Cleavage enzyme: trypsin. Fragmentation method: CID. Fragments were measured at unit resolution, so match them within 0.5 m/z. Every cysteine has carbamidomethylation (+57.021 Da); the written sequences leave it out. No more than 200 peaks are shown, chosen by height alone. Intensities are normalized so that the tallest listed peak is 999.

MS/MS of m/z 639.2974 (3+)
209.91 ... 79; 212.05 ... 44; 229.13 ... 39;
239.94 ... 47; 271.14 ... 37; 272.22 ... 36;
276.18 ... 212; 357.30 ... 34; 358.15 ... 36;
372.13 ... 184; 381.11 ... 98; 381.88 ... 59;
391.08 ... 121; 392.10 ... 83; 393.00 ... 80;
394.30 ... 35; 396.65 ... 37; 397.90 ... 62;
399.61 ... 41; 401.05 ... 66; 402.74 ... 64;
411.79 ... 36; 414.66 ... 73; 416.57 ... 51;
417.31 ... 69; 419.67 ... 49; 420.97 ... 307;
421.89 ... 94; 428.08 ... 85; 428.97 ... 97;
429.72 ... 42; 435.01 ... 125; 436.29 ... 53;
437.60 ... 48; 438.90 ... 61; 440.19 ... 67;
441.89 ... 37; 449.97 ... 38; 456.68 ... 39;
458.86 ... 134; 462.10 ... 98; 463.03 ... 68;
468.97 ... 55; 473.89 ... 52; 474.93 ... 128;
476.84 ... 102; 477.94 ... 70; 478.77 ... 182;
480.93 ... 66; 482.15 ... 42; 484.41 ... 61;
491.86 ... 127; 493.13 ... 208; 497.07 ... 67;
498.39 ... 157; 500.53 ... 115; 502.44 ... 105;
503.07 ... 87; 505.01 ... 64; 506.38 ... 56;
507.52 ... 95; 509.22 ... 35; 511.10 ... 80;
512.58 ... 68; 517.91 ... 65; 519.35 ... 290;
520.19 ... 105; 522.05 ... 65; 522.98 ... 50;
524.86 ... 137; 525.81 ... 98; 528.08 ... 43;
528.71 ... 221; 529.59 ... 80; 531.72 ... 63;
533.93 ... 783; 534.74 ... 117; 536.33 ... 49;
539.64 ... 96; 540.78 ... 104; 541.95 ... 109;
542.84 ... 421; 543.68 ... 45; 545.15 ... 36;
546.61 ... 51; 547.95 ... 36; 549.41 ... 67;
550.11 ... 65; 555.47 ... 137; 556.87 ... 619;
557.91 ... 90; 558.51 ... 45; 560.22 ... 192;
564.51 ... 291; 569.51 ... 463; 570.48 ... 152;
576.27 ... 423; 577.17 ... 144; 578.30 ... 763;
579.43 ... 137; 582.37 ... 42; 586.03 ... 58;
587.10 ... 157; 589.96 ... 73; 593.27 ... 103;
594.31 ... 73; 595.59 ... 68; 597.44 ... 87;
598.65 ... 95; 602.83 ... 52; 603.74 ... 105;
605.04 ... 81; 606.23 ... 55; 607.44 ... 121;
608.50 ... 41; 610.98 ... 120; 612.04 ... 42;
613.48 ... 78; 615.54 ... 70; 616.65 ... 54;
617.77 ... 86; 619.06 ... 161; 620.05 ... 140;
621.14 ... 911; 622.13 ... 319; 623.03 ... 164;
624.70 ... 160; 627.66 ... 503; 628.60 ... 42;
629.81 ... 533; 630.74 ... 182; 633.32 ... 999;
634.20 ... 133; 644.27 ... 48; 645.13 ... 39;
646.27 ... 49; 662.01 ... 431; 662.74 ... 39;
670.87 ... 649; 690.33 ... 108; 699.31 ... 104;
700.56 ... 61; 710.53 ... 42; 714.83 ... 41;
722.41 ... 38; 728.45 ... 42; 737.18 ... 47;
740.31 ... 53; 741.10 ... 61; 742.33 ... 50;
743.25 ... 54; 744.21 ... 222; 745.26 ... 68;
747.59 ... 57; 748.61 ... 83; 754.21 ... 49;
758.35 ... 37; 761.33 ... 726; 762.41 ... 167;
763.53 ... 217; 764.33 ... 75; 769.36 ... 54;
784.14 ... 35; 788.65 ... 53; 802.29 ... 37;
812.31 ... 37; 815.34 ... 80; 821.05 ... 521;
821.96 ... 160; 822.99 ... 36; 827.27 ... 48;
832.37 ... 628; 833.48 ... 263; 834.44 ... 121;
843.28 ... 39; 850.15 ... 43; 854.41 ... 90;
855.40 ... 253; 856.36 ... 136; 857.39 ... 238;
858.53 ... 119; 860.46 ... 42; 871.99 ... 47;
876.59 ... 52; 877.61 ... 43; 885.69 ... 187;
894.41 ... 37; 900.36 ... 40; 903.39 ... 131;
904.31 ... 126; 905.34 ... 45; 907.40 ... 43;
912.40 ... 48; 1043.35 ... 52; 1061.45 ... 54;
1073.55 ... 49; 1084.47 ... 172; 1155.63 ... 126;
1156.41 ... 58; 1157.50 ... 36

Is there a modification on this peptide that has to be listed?
No, none to report.

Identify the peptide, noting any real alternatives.
YSEHQPIGTAAQGGGADEK
P(correct): 99%

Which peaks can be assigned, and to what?
ion	m/z
y_7	633.32
b_10-H2O 2+	533.93
b_11 2+	578.30
y_8	761.33
b_13 2+	670.87
y_9	832.37
b_17 2+	821.05
b_11-H2O 2+	569.51
b_13-H2O 2+	662.01
y_6	576.27
b_10 2+	542.84
y_5	519.35
b_7	855.40
b_16 2+	763.53
y_2	276.18
b_18 2+	885.69
b_10	1084.47
y_8 M+1	762.41
y_6 M+1	577.17
b_7 M+1	856.36
y_7 M+1	634.20
y_10	903.39
b_11	1155.63
y_3	391.08
y_5 M+1	520.19
b_14 2+	699.31
y_4	462.10
y_12	1061.45
b_8	912.40

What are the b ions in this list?
b7, b8, b10, b11, b13, b14, b16, b17 and b18.

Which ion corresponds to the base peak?
Ion: y_7. m/z: 633.32. Corresponds to the last 7 residues (GGGADEK), charge 1+.

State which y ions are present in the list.
y2, y3, y4, y5, y6, y7, y8, y9, y10 and y12.

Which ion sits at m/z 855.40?
The ion b_7 gives the peak at m/z 855.40; it corresponds to the first 7 residues (YSEHQPI), charge 1+.